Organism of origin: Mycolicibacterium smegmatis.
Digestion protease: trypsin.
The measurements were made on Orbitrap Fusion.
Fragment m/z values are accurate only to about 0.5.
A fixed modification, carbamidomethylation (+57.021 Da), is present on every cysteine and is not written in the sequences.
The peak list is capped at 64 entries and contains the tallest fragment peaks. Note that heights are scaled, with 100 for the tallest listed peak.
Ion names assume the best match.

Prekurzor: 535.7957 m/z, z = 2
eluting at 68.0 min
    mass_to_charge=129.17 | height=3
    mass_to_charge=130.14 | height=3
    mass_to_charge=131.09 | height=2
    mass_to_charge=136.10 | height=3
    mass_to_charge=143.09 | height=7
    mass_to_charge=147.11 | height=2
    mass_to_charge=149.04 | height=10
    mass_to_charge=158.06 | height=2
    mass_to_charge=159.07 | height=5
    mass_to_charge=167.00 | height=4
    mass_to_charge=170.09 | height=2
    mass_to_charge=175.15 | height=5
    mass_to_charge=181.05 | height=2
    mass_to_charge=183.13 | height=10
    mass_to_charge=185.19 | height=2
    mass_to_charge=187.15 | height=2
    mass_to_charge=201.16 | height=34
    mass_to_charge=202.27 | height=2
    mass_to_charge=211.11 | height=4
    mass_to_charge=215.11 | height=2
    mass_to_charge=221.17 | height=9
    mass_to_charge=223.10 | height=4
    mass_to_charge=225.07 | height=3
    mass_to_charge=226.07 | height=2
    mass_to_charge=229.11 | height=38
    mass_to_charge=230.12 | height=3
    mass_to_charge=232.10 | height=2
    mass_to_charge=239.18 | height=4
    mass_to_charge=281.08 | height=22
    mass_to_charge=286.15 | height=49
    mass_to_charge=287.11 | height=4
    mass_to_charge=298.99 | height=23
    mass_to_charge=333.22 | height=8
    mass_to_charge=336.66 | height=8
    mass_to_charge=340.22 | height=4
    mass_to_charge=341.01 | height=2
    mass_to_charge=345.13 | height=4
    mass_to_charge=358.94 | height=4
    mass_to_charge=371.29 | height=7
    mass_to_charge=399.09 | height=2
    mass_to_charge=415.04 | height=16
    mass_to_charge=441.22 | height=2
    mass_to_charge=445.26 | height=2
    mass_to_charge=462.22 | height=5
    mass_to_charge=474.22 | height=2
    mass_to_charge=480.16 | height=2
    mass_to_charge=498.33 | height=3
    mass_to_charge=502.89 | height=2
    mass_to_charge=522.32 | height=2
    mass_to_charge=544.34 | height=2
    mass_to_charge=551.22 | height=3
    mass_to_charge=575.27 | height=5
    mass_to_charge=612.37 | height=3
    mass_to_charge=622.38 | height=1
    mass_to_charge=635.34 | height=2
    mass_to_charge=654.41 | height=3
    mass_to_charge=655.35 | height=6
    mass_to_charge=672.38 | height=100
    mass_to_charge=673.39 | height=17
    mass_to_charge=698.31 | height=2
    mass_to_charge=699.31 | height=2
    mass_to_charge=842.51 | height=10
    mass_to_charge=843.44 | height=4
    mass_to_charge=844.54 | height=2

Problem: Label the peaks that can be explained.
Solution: 175.15 y1, 201.16 a2, 211.11 b2-H2O, 229.11 b2, 232.10 y2, 286.15 b3, 333.22 y3, 336.66 y6^2, 371.29 a4, 399.09 b4, 462.22 y4, 575.27 y5, 654.41 y6-H2O, 655.35 y6-NH3, 672.38 y6, 673.39 y6 M+1, 842.51 y8, 843.44 y8 M+1

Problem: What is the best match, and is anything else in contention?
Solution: DLGIPLETGR [0.99]

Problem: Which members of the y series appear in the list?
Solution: y1, y2, y3, y4, y5, y6 and y8.

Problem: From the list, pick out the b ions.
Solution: b2, b3 and b4.

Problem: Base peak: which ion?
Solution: m/z: 672.38 | Ion: y6 | Description: the last 6 residues (PLETGR), charge 1+